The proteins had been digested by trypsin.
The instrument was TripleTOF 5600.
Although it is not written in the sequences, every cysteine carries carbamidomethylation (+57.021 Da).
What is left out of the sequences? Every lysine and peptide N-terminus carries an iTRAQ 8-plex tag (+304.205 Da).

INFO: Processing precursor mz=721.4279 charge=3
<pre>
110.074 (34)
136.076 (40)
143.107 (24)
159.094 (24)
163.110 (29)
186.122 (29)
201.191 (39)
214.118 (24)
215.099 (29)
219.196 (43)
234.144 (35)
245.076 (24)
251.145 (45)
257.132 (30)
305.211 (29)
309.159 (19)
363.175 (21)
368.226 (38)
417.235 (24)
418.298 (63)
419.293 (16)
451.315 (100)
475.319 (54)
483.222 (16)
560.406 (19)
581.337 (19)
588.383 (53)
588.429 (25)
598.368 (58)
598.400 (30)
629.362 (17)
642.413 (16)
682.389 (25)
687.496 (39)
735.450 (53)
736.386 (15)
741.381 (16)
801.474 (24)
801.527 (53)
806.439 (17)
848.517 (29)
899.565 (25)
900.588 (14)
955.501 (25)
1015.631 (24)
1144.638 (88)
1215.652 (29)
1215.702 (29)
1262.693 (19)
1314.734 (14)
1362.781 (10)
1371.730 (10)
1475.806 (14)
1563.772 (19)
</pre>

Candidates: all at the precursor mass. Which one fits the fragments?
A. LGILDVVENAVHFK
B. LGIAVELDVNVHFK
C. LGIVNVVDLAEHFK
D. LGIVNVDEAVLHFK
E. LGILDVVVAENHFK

Option: D; peptide: LGIVNVDEAVLHFK. Ion matches (b and y): 5 for A, 5 for B, 9 for C, 13 for D and 5 for E.

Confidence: 98%
Peak annotations: y1 451.315 | y3 735.450 | y3 2+ 368.226 | y4 848.517 | y8 1262.693 | y10 1475.806 | b1 418.298 | b2 475.319 | b5 801.527 | b6 900.588 | b8 1144.638 | b9 1215.702 | b10 1314.734 | a3 560.406 | immonium H 110.074 | tag ion 305.211